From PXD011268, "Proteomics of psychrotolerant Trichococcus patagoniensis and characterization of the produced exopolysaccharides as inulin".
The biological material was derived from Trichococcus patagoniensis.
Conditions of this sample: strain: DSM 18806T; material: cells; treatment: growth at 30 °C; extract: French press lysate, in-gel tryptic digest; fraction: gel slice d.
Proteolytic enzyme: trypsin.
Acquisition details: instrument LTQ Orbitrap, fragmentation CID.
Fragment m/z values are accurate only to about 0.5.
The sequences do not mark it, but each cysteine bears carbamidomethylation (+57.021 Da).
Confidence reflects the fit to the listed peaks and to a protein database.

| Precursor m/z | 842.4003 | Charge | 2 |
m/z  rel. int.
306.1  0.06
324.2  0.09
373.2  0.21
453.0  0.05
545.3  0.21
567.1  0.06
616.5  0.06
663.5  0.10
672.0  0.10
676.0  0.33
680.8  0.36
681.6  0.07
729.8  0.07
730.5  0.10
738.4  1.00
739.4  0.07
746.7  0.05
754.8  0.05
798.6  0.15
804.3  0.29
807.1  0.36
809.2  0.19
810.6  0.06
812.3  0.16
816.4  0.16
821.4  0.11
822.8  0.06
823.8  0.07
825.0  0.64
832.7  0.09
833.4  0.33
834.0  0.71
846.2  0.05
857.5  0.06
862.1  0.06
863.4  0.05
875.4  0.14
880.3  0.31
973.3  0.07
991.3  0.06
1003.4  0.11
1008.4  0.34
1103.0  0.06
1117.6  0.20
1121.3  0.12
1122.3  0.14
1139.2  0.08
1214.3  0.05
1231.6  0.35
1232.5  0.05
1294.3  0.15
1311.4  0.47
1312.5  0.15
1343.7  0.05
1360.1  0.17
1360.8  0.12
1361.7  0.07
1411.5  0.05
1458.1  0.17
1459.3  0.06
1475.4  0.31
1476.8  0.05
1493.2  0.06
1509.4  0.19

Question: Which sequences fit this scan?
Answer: AHDENNQAKMGDVVR
Posterior probability: 0.99
Could also be: none

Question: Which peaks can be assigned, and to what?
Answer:
ion	m/z
y3	373.2
y5	545.3
y6	676.0
y7	804.3
y8	875.4
y9	1003.4
y10	1117.6
y11	1231.6
y11++	616.5
y12	1360.8
y12++	680.8
y13	1475.4
y13++	738.4
y14++	807.1
b3	324.2
b4	453.0
b5	567.1
b7	809.2
b8	880.3
b9	1008.4
b10	1139.2
b12	1311.4
b14	1509.4
y8-H2O	857.5
y12-H2O++	672.0
b3-H2O	306.1
b8-H2O	862.1
b8-NH3	863.4
b9-NH3	991.3
b10-H2O	1121.3
b10-NH3	1122.3
b12-NH3	1294.3
precursor-H2O++	833.4
y11 13C	1232.5
b12 13C	1312.5
y12 13C	1361.7

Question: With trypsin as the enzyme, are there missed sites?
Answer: No cut occurred after K9, so the count is 1.

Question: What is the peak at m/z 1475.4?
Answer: The peak at m/z 1475.4 comes from y13, that is, the last 13 residues (DENNQAKMGDVVR), charge 1+.